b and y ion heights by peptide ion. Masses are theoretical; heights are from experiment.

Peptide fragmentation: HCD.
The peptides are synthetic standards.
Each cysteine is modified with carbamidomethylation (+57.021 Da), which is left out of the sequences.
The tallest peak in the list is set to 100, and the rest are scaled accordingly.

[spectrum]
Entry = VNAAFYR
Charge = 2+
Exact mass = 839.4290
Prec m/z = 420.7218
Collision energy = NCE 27
Ion m/z, Abund [%], assignment
175.119, 14.00, y1
214.119, 35.01, b2
285.156, 11.00, b3
338.182, 12.00, y2
485.251, 70.02, y3
556.288, 58.98, y4
627.325, 100.00, y5
741.368, 52.00, y6

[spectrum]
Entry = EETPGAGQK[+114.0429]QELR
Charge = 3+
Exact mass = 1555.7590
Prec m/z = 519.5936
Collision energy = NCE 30
Ion m/z, Abund [%], assignment
175.119, 5.00, y1
259.092, 7.00, b2
288.203, 8.00, y2
360.140, 1.00, b3
394.225, 5.00, y5++
417.246, 7.00, y3
458.254, 2.00, y6++
486.765, 5.00, y7++
522.283, 5.00, y8++
545.304, 13.00, y4
550.794, 12.00, y9++
599.320, 100.00, y10++
649.844, 15.00, y11++
787.442, 6.00, y5
915.501, 1.00, y6
972.522, 4.00, y7
1043.559, 2.00, y8
1100.581, 4.00, y9

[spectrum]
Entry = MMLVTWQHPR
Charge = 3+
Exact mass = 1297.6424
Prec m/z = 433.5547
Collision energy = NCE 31
Ion m/z, Abund [%], assignment
175.119, 17.00, y1
205.119, 2.00, y3++
263.088, 25.00, b2
272.172, 40.99, y2
362.188, 14.00, y5++
376.172, 5.00, b3
409.231, 36.01, y3
412.712, 29.00, y6++
462.246, 18.99, y7++
518.788, 9.00, y8++
537.289, 54.98, y4
584.308, 2.00, y9++
723.369, 50.98, y5
824.416, 100.00, y6
923.485, 29.00, y7
1036.569, 3.00, y8

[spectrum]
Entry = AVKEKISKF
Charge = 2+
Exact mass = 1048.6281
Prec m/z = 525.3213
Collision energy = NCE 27
Ion m/z, Abund [%], assignment
166.086, 7.00, y1
171.113, 14.00, b2
294.181, 9.00, y2
299.208, 2.00, b3
381.213, 9.00, y3
428.250, 8.00, b4
440.269, 87.99, y7++
442.782, 100.00, b8++
489.803, 15.00, y8++
494.297, 7.00, y4
556.345, 5.00, b5
622.392, 12.00, y5
669.429, 10.00, b6
751.435, 31.01, y6
756.461, 11.00, b7
879.530, 49.00, y7
884.556, 5.00, b8

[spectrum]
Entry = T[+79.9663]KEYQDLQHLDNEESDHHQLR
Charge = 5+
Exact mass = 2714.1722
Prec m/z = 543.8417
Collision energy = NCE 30
Ion m/z, Abund [%], assignment
175.119, 20.00, y1
277.164, 15.00, y4++
288.203, 9.00, y2
345.693, 74.02, y5++
403.207, 14.00, y6++
416.262, 28.00, y3
439.159, 6.00, b3
446.723, 85.01, y7++
511.244, 60.01, y8++
543.917, 37.01, y13+++
553.320, 52.98, y4
575.765, 11.00, y9++
586.603, 7.00, y14+++
624.298, 34.01, y15+++
632.787, 12.00, y10++
662.640, 100.00, y16+++
690.300, 25.00, y11++
746.842, 31.01, y12++
815.372, 32.01, y13++

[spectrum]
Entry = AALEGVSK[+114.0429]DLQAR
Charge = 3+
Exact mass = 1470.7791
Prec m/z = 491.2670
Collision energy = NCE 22
Ion m/z, Abund [%], assignment
143.081, 18.99, b2
175.119, 2.00, y1
246.156, 5.00, y2
256.166, 9.00, b3
374.215, 12.00, y3
385.208, 7.00, b4
422.735, 5.00, y6++
442.230, 1.00, b5
466.251, 20.00, y7++
487.299, 8.00, y4
493.251, 2.00, b9++
515.786, 7.00, y8++
541.298, 3.00, b6
544.296, 47.00, y9++
602.326, 15.00, y5
608.818, 48.00, y10++
665.360, 100.00, y11++
700.878, 20.00, y12++
844.464, 3.00, y6
931.496, 8.00, y7
985.495, 2.00, b9
1087.585, 2.00, y9

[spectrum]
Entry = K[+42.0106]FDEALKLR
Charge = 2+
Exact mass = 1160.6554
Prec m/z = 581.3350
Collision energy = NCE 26
Ion m/z, Abund [%], assignment
175.119, 13.00, y1
288.203, 15.00, y2
318.181, 27.00, b2
416.298, 18.01, y3
422.748, 7.00, y7++
433.208, 24.00, b3
496.282, 9.00, y8++
529.382, 16.00, y4
562.251, 9.00, b4
600.419, 24.00, y5
633.288, 7.00, b5
729.462, 27.00, y6
746.372, 7.00, b6
844.489, 100.00, y7
874.467, 1.00, b7
987.551, 8.00, b8
991.557, 32.01, y8

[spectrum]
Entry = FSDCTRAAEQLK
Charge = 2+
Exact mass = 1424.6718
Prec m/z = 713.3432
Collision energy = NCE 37
Ion m/z, Abund [%], assignment
147.113, 75.00, y1
235.108, 22.36, b2
260.197, 43.43, y2
519.719, 11.84, b9++
538.779, 11.84, y9++
639.809, 15.78, y11++
767.314, 6.58, b6
909.388, 25.00, b8
1038.431, 100.00, b9
1076.552, 11.84, y9
1166.490, 71.04, b10
1191.579, 9.21, y10
1278.611, 11.84, y11
1279.574, 22.36, b11

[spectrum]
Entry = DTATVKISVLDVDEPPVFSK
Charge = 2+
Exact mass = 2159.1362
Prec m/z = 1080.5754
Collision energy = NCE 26
Ion m/z, Abund [%], assignment
147.113, 3.00, y1
234.145, 10.00, y2
381.213, 28.00, y3
389.167, 16.00, b4
488.235, 13.00, b5
577.334, 5.00, y5
616.330, 4.00, b6
674.387, 100.00, y6
729.414, 54.00, b7
803.430, 35.01, y7
816.446, 14.00, b8
836.961, 31.01, y15++
886.496, 10.00, y16++
915.515, 11.00, b9
918.457, 18.99, y8
937.019, 8.00, y17++
972.538, 8.00, y18++
1017.525, 22.00, y9
1023.062, 25.00, y19++
1028.599, 13.00, b10
1132.552, 27.00, y10
1143.626, 17.00, b11
1242.694, 8.00, b12
1245.636, 38.99, y11
1344.705, 18.99, y12
1357.721, 24.00, b13
1431.737, 72.02, y13
1486.764, 47.00, b14
1544.821, 37.01, y14
1672.916, 22.00, y15
1779.938, 8.00, b17

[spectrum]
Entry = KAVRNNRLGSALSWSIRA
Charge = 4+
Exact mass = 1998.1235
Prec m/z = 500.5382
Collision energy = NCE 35
Ion m/z, Abund [%], assignment
200.139, 4.45, b2
223.640, 2.22, y4++
246.156, 10.00, y2
299.208, 2.22, b3
316.679, 2.22, y5++
359.240, 17.78, y3
389.895, 3.33, b11+++
420.252, 3.33, b7++
446.272, 100.00, y4
505.304, 1.11, b9++
548.820, 13.33, b10++
584.339, 56.65, b11++
585.332, 13.33, b16+++
600.671, 5.55, y16+++
624.350, 12.22, y17+++
632.352, 35.57, y5
640.881, 20.01, b12++
683.395, 2.22, b6
684.397, 15.56, b13++
719.383, 24.44, y6

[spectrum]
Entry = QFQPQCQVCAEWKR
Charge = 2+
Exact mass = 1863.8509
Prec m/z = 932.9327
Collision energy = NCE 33
Ion m/z, Abund [%], assignment
175.119, 30.00, y1
276.134, 25.00, b2
303.214, 8.00, y2
404.193, 34.01, b3
489.293, 18.01, y3
501.246, 3.00, b4
618.336, 8.00, y4
618.784, 6.00, y9++
689.373, 10.00, y5
731.340, 43.99, y11++
849.404, 31.01, y6
948.472, 18.99, y7
1076.531, 14.00, y8
1236.561, 27.00, y9
1364.620, 11.00, y10
1461.673, 100.00, y11
1589.731, 7.00, y12

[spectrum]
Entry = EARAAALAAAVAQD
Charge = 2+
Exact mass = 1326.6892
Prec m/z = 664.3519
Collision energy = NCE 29
Ion m/z, Abund [%], assignment
262.103, 38.99, y2
333.140, 33.01, y3
357.188, 2.00, b3
377.714, 25.00, b8++
413.233, 87.99, b9++
432.209, 5.00, y4
448.751, 89.01, b10++
498.285, 27.00, b11++
499.262, 2.00, b5
503.246, 3.00, y5
533.804, 6.00, b12++
570.299, 5.00, b6
645.320, 2.00, y7
683.383, 11.00, b7
754.421, 22.00, b8
825.458, 31.01, b9
896.495, 100.00, b10
995.563, 87.99, b11
1066.600, 64.99, b12

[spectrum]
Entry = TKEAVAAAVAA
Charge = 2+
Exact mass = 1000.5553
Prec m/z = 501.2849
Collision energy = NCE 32
Ion m/z, Abund [%], assignment
161.092, 56.01, y2
230.150, 5.00, b2
260.160, 4.00, y3
300.671, 1.00, b6++
331.198, 1.00, y4
336.190, 10.00, b7++
359.193, 2.00, b3
371.708, 11.00, b8++
421.243, 2.00, b9++
430.230, 6.00, b4
473.272, 2.00, y6
529.298, 9.00, b5
600.335, 16.00, b6
671.372, 39.99, b7
742.409, 100.00, b8
841.478, 22.00, b9
912.515, 1.00, b10